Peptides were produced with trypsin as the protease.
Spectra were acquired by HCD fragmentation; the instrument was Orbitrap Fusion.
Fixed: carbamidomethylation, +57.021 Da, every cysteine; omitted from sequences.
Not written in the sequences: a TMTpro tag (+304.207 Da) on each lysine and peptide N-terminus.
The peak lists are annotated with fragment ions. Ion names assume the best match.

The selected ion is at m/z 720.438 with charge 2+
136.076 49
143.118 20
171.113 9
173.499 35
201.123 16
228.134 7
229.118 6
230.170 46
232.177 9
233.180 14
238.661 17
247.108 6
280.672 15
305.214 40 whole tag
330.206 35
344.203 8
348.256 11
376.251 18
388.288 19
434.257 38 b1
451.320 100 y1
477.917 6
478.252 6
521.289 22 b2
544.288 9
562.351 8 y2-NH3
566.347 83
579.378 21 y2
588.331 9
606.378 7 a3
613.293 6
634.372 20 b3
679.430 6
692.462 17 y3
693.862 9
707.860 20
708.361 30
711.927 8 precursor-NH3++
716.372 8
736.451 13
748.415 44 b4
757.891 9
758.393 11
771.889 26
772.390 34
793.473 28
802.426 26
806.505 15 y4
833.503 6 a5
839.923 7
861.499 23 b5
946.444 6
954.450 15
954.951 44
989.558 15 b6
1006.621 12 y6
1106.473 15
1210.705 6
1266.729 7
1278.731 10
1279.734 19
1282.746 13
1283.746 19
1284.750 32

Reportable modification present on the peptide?
No modifications to list.

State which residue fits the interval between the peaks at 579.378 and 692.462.
gap=113.084; residue=leucine or isoleucine (L/I); residue mass=113.084

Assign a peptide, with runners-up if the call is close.
1) ESLNLQK	99%